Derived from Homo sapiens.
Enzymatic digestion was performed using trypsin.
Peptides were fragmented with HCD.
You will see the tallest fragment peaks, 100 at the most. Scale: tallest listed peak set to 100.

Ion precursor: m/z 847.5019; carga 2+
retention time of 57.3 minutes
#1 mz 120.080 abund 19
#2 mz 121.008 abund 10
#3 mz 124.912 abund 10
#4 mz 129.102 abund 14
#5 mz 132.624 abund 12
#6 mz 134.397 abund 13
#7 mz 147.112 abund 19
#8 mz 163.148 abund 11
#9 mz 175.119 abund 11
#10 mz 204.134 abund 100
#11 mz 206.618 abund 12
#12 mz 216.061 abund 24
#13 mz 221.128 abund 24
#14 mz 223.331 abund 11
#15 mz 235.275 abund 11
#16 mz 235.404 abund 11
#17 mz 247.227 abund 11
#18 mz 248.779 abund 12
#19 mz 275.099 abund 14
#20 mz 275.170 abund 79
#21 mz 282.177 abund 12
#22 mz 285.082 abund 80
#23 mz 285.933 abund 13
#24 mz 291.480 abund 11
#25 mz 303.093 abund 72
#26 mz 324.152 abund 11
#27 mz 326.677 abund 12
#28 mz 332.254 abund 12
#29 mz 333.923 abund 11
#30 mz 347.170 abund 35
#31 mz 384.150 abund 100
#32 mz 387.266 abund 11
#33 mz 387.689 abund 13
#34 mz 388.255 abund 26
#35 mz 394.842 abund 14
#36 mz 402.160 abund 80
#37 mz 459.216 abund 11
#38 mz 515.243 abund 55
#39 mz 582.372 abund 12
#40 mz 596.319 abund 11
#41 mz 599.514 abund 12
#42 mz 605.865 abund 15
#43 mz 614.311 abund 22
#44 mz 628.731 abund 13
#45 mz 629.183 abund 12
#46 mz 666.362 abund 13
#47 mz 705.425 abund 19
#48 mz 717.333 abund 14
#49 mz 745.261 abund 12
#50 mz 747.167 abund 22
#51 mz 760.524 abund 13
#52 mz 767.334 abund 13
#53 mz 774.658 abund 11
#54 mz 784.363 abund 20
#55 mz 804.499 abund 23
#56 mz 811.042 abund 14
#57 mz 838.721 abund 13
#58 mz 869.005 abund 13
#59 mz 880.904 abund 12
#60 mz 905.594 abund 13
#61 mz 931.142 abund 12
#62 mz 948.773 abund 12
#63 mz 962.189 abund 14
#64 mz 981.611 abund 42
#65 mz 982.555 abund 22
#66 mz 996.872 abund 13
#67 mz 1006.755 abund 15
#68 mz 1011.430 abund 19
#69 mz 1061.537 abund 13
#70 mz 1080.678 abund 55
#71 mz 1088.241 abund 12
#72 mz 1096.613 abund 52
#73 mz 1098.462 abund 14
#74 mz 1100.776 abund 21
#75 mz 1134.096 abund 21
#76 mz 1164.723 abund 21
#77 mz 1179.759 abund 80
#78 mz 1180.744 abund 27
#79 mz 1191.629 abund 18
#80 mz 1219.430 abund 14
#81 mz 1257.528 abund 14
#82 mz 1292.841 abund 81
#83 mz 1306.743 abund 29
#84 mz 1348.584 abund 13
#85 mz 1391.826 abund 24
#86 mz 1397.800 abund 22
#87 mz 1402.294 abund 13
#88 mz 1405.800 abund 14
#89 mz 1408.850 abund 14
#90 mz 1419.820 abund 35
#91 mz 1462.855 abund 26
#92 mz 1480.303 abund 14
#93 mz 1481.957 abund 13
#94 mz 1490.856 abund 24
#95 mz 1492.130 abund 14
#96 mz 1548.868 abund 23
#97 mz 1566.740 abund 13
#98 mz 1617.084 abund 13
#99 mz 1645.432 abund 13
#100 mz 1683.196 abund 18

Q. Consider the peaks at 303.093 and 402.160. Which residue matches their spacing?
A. Observed 99.067, residue mass 99.068, matched to valine (V).

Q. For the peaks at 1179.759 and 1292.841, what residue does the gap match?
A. Subtraction gives 113.082, which matches the residue mass of leucine or isoleucine (L/I) (113.084).

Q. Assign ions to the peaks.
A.
129.102 y1-H2O
147.112 y1
204.134 y2
216.061 b2
275.099 a3
275.170 y3
285.082 b3-H2O
303.093 b3
384.150 b4-H2O
388.255 y4
402.160 b4
515.243 b5
614.311 b6
981.611 y9
982.555 b9
1080.678 y10
1096.613 b10
1179.759 y11
1292.841 y12
1306.743 b12
1391.826 a13
1419.820 b13
1490.856 b14

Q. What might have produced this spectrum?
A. [Carbamyl]-GDSVIVVLRNPLIAGK (near certain)

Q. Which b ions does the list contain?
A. b2, b3, b4, b5, b6, b9, b10, b12, b13 and b14.

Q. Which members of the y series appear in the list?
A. y1, y2, y3, y4, y9, y10, y11 and y12.

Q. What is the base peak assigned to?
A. That's b4-H2O at m/z 384.150, in other words the first 4 residues (GDSV), charge 1+ after loss of water.

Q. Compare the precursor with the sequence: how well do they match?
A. Against the calculated m/z of 847.5016, the error is +0.3 ppm.